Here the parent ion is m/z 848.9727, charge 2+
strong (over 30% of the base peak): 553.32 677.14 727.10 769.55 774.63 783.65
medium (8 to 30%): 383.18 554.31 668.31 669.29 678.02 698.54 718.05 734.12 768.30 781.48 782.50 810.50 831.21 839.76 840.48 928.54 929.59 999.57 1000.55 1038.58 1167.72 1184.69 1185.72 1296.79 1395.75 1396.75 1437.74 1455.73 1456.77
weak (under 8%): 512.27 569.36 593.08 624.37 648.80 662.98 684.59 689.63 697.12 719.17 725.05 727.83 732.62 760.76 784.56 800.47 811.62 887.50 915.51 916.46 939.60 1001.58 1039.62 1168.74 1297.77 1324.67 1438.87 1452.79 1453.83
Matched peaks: {"y4-H2O": 383.18, "y5-H2O": 512.27, "b6": 624.37, "b13²⁺": 698.54, "b14²⁺": 727.10, "b15-H2O²⁺": 774.63, "b15²⁺": 783.65, "b8": 810.50, "b8 iso1": 811.62, "y8": 887.50, "b9": 939.60, "b10": 1038.58, "b10 iso1": 1039.62, "b11": 1167.72, "b11 iso1": 1168.74, "y11-H2O": 1184.69, "y11-H2O iso1": 1185.72, "b12": 1296.79, "b12 iso1": 1297.77, "b13": 1395.75, "b13 iso1": 1396.75, "y14-H2O": 1437.74, "y14-H2O iso1": 1438.87, "b14": 1452.79, "b14 iso1": 1453.83, "y14": 1455.73, "y14 iso1": 1456.77}
Proposed peptide: KLPGVESVEVEEVGLI
Estimated probability: 99%
Elemental formula: C76H129N17O26
Calculated mass: 1695.9295 Da
Precursor error: +0.8 ppm
Bonds covered: 10 of 15
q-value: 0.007
Measured neutral mass: 1695.931 Da

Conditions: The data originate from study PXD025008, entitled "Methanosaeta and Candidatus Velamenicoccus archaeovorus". Conditions of this sample: run type: fraction series; organism: Methanosaeta and Candidatus Velamenicoccus archaeovorus (enrichment culture); material: cells; medium: methanogenic medium with limonene as carbon source; fraction: gel slice 10. Peptides were generated by digestion with trypsin. Peptides were fragmented with CID and the spectra were recorded on LTQ Orbitrap Velos. Fragments were measured at unit resolution, so match them within 0.5 m/z.